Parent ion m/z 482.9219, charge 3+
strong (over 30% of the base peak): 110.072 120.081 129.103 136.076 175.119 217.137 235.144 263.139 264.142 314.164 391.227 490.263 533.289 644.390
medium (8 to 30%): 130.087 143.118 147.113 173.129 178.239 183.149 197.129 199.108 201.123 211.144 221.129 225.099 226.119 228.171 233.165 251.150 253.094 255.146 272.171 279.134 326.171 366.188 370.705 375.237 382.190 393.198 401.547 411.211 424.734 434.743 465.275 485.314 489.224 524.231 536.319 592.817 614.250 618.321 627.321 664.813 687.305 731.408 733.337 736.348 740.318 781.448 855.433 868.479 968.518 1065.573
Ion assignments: y1 (175.119); y3 (375.237); y4 (490.263); y5 (627.321); y5^2 (314.164); y6^2 (370.705); y7 (855.433); y8 (968.518); y9 (1065.573); y9^2 (533.289); y10^3 (401.547); b3 (382.190); y10-H2O^2 (592.817); a2 (217.137); internal-PLD (326.171); Imm-H (110.072)
Interpretation: MIHPLDIHDVTR - confident
Mods: none
Theoretical neutral mass: 1445.7449 Da
Bond coverage: 9 of 11
Precursor neutral mass: 1445.744 Da
Peptide ends: one end was not made by the enzyme
Residues whose order the peaks leave open: M1-I2, V10-T11

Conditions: The sample was taken from Moorella thermoacetica ATCC 39073. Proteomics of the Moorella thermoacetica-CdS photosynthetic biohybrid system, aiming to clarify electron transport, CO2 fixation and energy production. Conditions of this sample: strain: ATCC 39073. The proteins had been digested by trypsin. For these measurements the instrument was Orbitrap Fusion Lumos and fragmentation was done by HCD.